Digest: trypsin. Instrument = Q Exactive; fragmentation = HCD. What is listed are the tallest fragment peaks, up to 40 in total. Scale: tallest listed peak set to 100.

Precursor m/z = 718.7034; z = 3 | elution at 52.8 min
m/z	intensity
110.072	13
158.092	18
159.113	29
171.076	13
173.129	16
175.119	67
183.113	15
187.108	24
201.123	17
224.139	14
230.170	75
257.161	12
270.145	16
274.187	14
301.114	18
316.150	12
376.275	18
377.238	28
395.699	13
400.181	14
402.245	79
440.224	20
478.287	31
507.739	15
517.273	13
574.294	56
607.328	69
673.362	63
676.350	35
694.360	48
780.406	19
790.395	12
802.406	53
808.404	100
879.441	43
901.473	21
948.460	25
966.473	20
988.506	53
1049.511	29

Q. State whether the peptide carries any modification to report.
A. Reportable modification: yes; a TMT 6/10/11-plex tag on the N-terminus.

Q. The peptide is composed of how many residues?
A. 18 residues in total.

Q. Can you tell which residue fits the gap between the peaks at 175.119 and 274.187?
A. The step is 99.068; valine (V) has residue mass 99.068 and matches it.

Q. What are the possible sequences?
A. [TMT6plex]-FTESNASTVSVEVGDQVR
Chance of being right: 99%

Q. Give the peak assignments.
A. {"158.092": "y1-NH3", "159.113": "internal-VS-CO", "173.129": "internal-TV-CO", "175.119": "y1", "183.113": "internal-TV-H2O", "187.108": "internal-VS", "201.123": "internal-TV", "230.170": "intact tag", "257.161": "y2-NH3", "274.187": "y2", "301.114": "internal-GDQ", "316.150": "internal-SVE", "377.238": "b1", "400.181": "internal-VGDQ", "402.245": "y3", "478.287": "b2", "517.273": "y4", "574.294": "y5", "607.328": "b3", "673.362": "y6", "676.350": "b4-H2O", "694.360": "b4", "780.406": "a5", "790.395": "b5-H2O", "802.406": "y7", "808.404": "b5", "879.441": "b6", "901.473": "y8", "948.460": "b7-H2O", "966.473": "b7", "988.506": "y9", "1049.511": "b8-H2O"}

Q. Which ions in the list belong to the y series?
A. y1, y2, y3, y4, y5, y6, y7, y8 and y9.

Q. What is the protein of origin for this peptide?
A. DUF3700 domain-containing protein (KIW84_041132, A0A9D4X958, Pisum sativum), residues 37 to 54.